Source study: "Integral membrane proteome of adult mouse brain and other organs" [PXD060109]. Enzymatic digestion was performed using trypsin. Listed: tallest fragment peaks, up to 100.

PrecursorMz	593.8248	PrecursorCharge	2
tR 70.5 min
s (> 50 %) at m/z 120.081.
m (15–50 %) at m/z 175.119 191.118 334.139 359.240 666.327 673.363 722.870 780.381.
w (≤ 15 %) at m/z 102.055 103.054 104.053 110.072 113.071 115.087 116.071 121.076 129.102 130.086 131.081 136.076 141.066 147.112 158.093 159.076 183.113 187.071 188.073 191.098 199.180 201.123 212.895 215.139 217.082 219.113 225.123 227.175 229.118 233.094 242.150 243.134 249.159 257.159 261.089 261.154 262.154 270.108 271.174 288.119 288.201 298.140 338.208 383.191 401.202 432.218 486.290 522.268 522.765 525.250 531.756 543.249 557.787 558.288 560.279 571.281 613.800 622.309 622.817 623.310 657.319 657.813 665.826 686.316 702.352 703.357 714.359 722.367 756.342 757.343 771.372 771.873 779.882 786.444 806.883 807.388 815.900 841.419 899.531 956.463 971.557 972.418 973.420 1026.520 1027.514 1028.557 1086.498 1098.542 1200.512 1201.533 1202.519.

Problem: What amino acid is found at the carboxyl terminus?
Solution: R = arginine.

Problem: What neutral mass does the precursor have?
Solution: That works out to 1185.635 Da: (m/z − 1.00728) × 2.

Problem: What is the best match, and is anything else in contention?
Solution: {"GTELLLQQER": "almost certain"}

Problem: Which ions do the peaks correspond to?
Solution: 102.055 -> immonium E, 131.081 -> a2, 141.066 -> b2-H2O, 158.093 -> y1-NH3, 159.076 -> b2, 175.119 -> y1, 270.108 -> b3-H2O, 288.119 -> b3, 383.191 -> b4-H2O, 401.202 -> b4, 432.218 -> y3, 543.249 -> y4-NH3, 560.279 -> y4, 673.363 -> y5, 786.444 -> y6, 899.531 -> y7

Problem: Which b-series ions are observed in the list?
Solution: b2, b3 and b4.

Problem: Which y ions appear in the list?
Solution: y1, y3, y4, y5, y6 and y7.

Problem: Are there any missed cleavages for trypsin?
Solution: No missed sites.